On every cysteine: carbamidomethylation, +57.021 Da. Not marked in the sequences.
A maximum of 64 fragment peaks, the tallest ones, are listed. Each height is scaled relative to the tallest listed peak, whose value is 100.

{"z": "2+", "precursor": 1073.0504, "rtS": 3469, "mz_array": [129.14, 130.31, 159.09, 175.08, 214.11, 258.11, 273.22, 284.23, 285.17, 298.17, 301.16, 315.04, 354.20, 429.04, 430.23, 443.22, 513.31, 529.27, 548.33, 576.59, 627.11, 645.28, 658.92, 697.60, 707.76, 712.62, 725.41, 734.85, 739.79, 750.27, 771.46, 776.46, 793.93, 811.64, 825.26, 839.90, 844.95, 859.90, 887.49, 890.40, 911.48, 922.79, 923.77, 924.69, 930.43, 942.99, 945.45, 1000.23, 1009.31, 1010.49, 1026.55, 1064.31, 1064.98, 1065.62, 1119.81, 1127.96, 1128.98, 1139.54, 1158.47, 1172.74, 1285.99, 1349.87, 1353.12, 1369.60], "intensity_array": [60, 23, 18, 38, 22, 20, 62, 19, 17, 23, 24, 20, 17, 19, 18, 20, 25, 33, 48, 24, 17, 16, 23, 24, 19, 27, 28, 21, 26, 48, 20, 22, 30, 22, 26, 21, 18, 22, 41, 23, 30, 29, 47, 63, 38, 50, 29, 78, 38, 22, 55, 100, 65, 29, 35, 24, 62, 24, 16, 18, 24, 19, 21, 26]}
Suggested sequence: NWLGLNRGDLTEEVTKGDK [highly likely, 90%]
Mass error: +0.0 ppm; Backbone bonds with an ion: 7 of 18; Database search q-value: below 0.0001; Taxon: Mycolicibacterium smegmatis; Neutral mass: 2144.086 Da
Peak labels: y1-H2O+ (129.14), imm(W) (159.09), a2+ (273.22), b2-NH3+ (284.23), b2+ (301.16), a4+ (443.22), y5+ (548.33), y7+ (776.46), b8+ (911.48), b18++ (1000.23), b9+ (1026.55), p-H2O++ (1064.31), p-NH3++ (1064.98), y10+ (1119.81), b10+ (1139.54), b12+ (1369.60)

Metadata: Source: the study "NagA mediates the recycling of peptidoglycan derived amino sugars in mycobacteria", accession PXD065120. The sample originates from Mycolicibacterium smegmatis. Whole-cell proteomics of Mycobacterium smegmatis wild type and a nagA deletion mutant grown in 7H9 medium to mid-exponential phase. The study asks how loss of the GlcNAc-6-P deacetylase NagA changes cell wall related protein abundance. The sample: material: whole cells; medium: Middlebrook 7H9; time: mid-exponential phase (OD600 0.8); genotype: wild type. Digested with trypsin. The instrument used was Orbitrap Fusion. Fragment tolerance: 0.5 m/z.